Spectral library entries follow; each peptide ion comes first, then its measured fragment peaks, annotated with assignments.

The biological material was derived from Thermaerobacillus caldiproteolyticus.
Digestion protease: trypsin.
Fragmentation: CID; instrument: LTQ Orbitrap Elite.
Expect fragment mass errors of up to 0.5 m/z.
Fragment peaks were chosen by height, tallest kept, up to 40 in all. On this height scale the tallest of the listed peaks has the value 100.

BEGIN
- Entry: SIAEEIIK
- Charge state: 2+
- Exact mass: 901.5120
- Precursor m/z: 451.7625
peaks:
  129.01;2 <y1-H2O+>
  147.04;1 <y1+>
  157.00;7
  173.04;30 <a2+>
  201.06;20 <b2+>
  232.06;1
  260.14;2 <y2+>
  272.25;2
  352.08;4 <y6++>
  373.18;2
  401.49;1
  434.14;1
  442.48;14 <p-H2O++>
  502.32;1
  631.35;5 <y5+>
  643.50;1
  671.25;2
  688.50;3
  689.41;1
  702.36;100 <y6+>
  703.34;13 <y6+ isotope>
  738.54;1
  745.43;41
  746.43;16
  747.32;2
  755.36;2
  756.39;2 <b7+>
END
Certainty: almost certain, 99%

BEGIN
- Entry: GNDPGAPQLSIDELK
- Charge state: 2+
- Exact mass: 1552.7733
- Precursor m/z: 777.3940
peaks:
  341.29;2
  352.11;2
  380.07;3
  424.24;2 <b5-NH3+>
  467.40;2
  477.32;4
  494.19;5 <b6-H2O+>
  495.17;6 <b6-NH3+>
  504.40;5 <y4+>
  512.20;37 <b6+>
  513.19;8 <b6+ isotope>
  521.83;3
  617.42;4 <y5+>
  625.52;2
  634.57;100 <y12++>
  635.72;3
  691.95;11 <y13++>
  692.73;3
  704.59;12 <y6+>
  705.57;3 <y6+ isotope>
  737.32;3 <b8+>
  754.68;2
  755.34;2
  759.56;5
  760.28;7
  761.21;2
  768.90;2
  817.68;4 <y7+>
  833.57;2 <b9-NH3+>
  850.62;4 <b9+>
  851.58;2 <b9+ isotope>
  1042.61;75 <y9+>
  1043.61;36 <y9+ isotope>
  1050.64;2 <b11+>
  1051.74;2
  1070.71;3
  1113.80;3 <y10+>
  1170.64;3 <y11+>
  1171.82;2 <y11+ isotope>
  1267.92;6 <y12+>
END
Certainty: almost certain, 99%

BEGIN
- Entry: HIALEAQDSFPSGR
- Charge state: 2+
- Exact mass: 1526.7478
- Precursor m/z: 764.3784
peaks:
  251.00;7 <b2+>
  304.04;6 <b3-H2O+>
  392.09;8
  407.28;7 <a4+>
  416.11;14 <y4+>
  435.12;9 <b4+>
  436.30;7
  505.16;13
  518.19;8
  536.25;18 <a5+>
  564.27;11 <b5+>
  565.21;7
  635.27;8 <b6+>
  640.21;7
  650.28;39 <y6+>
  651.30;16 <y6+ isotope>
  693.34;6
  700.46;8
  718.38;9
  719.38;100
  720.33;37
  728.38;7
  733.51;7
  742.56;9
  745.40;34 <b7-H2O+>
  746.31;50 <b7-NH3+>
  747.25;18 <b7-NH3+ isotope>
  754.25;9
  755.13;22 <p-H2O++>
  878.46;9 <b8+>
  881.40;8
  893.57;8 <y8+>
  964.38;15 <y9+>
  965.45;10 <b9+>
  1093.47;12 <y10+>
  1094.46;8
  1112.66;12
  1206.53;10 <y11+>
  1277.58;37 <y12+>
  1278.57;24
END
Certainty: almost certain, 99%

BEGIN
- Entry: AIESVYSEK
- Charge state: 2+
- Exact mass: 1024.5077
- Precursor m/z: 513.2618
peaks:
  157.04;16 <a2+>
  185.03;24 <b2+>
  270.06;9
  288.10;7
  314.11;8 <b3+>
  363.22;15 <y3+>
  400.25;8
  401.17;8 <b4+>
  412.17;4 <y7-H2O++>
  416.18;4
  421.22;10 <y7++>
  425.01;5
  477.89;5 <y8++>
  482.14;17 <b5-H2O+>
  483.34;8
  485.22;4
  491.91;7
  495.22;14
  496.21;18
  497.17;10
  500.23;11 <b5+>
  501.28;6
  503.58;6
  504.56;68 <p-H2O++>
  526.24;28 <y4+>
  527.22;9 <y4+ isotope>
  595.71;6
  625.36;6 <y5+>
  645.99;12
  663.31;7 <b6+>
  685.35;12
  686.31;26
  687.35;5
  712.35;38 <y6+>
  713.34;14 <y6+ isotope>
  726.40;4
  823.35;5 <y7-H2O+>
  841.38;100 <y7+>
  842.36;49 <y7+ isotope>
  843.36;7
END
Certainty: almost certain, 99%